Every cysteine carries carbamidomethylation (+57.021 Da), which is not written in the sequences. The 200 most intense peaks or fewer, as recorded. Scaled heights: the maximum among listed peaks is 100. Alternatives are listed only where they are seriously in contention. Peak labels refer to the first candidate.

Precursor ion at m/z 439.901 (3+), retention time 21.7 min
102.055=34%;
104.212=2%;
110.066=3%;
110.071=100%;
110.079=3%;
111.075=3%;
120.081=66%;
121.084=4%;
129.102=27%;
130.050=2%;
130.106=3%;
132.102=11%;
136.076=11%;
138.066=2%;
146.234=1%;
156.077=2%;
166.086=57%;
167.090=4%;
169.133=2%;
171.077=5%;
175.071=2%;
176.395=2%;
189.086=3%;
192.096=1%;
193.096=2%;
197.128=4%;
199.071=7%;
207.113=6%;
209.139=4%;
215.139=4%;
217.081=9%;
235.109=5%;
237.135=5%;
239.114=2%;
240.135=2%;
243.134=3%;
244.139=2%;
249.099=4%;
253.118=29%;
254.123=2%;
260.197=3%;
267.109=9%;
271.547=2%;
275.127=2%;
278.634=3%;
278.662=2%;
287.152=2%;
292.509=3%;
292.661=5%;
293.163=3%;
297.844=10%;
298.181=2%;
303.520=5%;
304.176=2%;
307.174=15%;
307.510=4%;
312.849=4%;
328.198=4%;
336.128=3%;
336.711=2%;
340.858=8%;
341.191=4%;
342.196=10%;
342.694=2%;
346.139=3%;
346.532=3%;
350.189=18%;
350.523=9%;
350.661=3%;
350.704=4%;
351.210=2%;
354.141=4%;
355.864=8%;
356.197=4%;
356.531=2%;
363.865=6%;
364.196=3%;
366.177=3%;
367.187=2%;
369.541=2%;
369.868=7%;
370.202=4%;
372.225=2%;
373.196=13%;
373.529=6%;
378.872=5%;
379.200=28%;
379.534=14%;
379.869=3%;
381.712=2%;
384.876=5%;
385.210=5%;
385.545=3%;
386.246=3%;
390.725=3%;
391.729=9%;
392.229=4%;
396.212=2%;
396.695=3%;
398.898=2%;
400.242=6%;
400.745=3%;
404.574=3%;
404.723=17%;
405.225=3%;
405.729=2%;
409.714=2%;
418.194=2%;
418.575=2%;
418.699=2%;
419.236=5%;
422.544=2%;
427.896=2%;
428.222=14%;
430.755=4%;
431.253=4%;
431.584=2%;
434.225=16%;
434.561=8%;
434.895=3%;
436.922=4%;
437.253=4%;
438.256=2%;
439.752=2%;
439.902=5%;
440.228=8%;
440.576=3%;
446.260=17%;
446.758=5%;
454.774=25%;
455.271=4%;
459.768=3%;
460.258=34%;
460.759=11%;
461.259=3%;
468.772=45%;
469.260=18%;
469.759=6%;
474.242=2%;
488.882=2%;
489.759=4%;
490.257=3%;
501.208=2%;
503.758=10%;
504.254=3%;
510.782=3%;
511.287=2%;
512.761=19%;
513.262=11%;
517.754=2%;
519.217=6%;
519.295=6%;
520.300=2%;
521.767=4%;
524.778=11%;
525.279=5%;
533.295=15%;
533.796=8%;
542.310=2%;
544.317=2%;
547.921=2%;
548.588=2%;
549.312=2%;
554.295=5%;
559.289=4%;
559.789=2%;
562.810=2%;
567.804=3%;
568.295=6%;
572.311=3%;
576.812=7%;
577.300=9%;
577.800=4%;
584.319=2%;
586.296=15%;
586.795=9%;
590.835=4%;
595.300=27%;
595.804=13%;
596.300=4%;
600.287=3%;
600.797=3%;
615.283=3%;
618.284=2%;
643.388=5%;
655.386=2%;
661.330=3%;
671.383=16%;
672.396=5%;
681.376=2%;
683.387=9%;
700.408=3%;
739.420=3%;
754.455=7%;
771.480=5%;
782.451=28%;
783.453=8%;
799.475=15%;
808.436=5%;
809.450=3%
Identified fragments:
166.086 → y(1)
253.118 → y(2)
519.217 → y(4)
618.284 → y(5)
595.300 → y(10)++
700.408 → b(6)
350.704 → b(6)++
799.475 → b(7)
400.242 → b(7)++
468.772 → b(8)++
533.295 → b(9)++
576.812 → b(10)++
235.109 → y(2)-H2O
501.208 → y(4)-H2O
586.296 → y(10)-H2O++
455.271 → b(4)-H2O
584.319 → b(5)-NH3
292.661 → b(5)-NH3++
683.387 → b(6)-NH3
342.196 → b(6)-NH3++
782.451 → b(7)-NH3
391.729 → b(7)-NH3++
459.768 → b(8)-H2O++
460.258 → b(8)-NH3++
524.778 → b(9)-NH3++
567.804 → b(10)-H2O++
568.295 → b(10)-NH3++
771.480 → a(7)
434.225 → p-NH3+++
439.902 → p+++
189.086 → internal ES-CO
199.071 → internal ES-H2O
209.139 → internal VH-CO
217.081 → internal ES
237.135 → internal VH
239.114 → internal HE-CO
244.139 → internal SR
249.099 → internal HE-H2O
267.109 → internal HE
336.128 → internal HES-H2O
354.141 → internal HES
366.177 → internal VHE
102.055 → Imm-E
110.071 → Imm-H
120.081 → Imm-F
111.075 → Imm-H isotope
121.084 → Imm-F isotope
167.090 → y(1) isotope
254.123 → y(2) isotope
293.163 → b(5)-NH3++ isotope
342.694 → b(6)-NH3++ isotope
392.229 → b(7)-NH3++ isotope
400.745 → b(7)++ isotope
434.561 → p-NH3+++ isotope
434.895 → p-NH3+++ 2nd isotope
460.759 → b(8)-NH3++ isotope
461.259 → b(8)-NH3++ 2nd isotope
525.279 → b(9)-NH3++ isotope
533.796 → b(9)++ isotope
586.795 → y(10)-H2O++ isotope
595.804 → y(10)++ isotope
596.300 → y(10)++ 2nd isotope
783.453 → b(7)-NH3 isotope
Shortlist: {"KSRTQVVHESF": "very strong"}
Theoretical neutral mass: 1316.6837 Da
Intensity explained: 52%
Bonds covered: 6 of 10
From protein: Myelin-associated glycoprotein (MAG, P20916)
Order not fixed by the main ion series: S2-V6

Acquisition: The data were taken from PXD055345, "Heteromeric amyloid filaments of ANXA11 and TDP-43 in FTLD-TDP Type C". The sample comes from Homo sapiens. The sample: material: prefrontal cortex, sarkosyl-insoluble filament extract; clinical group: FTLD-TDP type C; extract: sarkosyl-insoluble, chymotrypsin digest; fraction: 2. Protease: chymotrypsin. Instrument and fragmentation method: Q Exactive Plus, HCD.